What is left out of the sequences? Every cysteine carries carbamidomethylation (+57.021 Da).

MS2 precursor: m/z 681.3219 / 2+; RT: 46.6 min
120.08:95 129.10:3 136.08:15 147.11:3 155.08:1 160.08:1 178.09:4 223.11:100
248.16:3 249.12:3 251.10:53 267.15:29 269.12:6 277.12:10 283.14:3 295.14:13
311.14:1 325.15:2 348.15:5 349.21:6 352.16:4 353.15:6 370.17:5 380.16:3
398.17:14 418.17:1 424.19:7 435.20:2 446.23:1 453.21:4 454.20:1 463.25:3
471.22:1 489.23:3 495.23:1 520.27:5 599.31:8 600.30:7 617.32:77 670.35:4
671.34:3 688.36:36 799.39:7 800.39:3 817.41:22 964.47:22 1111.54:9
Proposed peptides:
#1 SYFFEAPGNTTK	0.99
Elemental formula: C63H88N14O20
Precursor mass error: -0.5 ppm
Share of listed intensity explained: 95%
Bonds covered: 10 of 11
Order not shown by the fragments: S1-Y2
Peak identities: 147.11 (y1+), 248.16 (y2+), 349.21 (y3+), 463.25 (y4+), 520.27 (y5+), 617.32 (y6+), 688.36 (y7+), 817.41 (y8+), 964.47 (y9+), 1111.54 (y10+), 251.10 (b2+), 398.17 (b3+), 129.10 (y1-H2O+), 446.23 (y4-NH3+), 599.31 (y6-H2O+), 600.30 (y6-NH3+), 670.35 (y7-H2O+), 671.34 (y7-NH3+), 799.39 (y8-H2O+), 380.16 (b3-H2O+), 223.11 (a2+), 370.17 (a3+), 155.08 (internal PG), 249.12 (internal FE-CO), 267.15 (internal FF-CO), 269.12 (internal PGN), 277.12 (internal FE), 283.14 (internal YF-CO), 295.14 (internal FF), 311.14 (internal YF), 348.15 (internal FEA), 424.19 (internal FFE), 471.22 (internal PGNTT), 495.23 (internal FFEA), 120.08 (imm F), 136.08 (imm Y), 800.39 (y8-H2O+ isotope)

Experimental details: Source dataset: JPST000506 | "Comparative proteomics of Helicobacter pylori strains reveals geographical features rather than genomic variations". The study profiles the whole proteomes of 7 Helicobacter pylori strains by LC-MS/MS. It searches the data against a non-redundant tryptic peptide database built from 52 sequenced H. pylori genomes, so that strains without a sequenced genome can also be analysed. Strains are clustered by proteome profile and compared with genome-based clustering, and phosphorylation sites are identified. The protease here was trypsin.